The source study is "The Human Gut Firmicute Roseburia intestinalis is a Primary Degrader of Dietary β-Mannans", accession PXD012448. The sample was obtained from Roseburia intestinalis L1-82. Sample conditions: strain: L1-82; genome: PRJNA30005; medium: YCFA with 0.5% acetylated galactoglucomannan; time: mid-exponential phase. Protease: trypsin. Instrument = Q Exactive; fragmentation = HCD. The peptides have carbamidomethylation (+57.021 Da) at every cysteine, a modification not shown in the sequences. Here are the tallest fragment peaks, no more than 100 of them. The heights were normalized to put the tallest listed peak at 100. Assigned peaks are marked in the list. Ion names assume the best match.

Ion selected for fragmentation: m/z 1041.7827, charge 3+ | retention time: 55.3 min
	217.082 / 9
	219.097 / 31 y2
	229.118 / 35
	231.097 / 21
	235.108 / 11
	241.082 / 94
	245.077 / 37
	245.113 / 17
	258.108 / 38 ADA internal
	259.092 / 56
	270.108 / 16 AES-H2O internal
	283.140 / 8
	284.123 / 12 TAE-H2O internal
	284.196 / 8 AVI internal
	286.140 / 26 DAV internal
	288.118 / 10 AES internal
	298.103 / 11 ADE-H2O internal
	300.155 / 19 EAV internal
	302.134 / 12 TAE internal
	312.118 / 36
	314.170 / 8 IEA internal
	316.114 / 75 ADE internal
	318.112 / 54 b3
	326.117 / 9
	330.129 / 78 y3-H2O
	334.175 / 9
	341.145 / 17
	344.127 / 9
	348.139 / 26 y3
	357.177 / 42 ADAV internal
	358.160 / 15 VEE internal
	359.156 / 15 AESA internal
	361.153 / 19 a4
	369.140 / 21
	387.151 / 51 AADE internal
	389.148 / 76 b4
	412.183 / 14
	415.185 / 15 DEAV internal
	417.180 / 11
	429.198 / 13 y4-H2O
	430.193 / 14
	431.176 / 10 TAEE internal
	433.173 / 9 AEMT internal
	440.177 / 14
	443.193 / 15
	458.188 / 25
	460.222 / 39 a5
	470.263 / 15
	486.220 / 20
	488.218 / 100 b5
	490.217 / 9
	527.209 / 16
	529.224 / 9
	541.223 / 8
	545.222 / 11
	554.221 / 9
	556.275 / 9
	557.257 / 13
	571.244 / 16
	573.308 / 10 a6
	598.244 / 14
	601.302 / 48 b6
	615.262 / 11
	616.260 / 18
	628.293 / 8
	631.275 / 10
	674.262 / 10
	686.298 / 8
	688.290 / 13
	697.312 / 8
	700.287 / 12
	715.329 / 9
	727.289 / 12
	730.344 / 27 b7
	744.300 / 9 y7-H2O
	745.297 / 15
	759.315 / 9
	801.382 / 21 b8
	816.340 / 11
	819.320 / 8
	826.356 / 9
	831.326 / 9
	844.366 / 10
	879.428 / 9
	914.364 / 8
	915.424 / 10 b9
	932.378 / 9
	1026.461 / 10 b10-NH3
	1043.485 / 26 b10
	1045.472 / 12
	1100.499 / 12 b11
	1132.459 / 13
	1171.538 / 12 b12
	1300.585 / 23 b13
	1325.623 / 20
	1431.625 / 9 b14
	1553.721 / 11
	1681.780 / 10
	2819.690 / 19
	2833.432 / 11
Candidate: MADAVIEANQGAEMTAEEAESAAADEAVEEA (fairly confident)
Calculated monoisotopic mass: 3122.3180 Da
Explained intensity: 53%
Bond coverage: 14 of 30
Protein: Small ribosomal subunit protein uS2 (rpsB, A0AAQ2UBM2)
Residues whose order the peaks leave open: M1-D3, T15-V28, E30-A31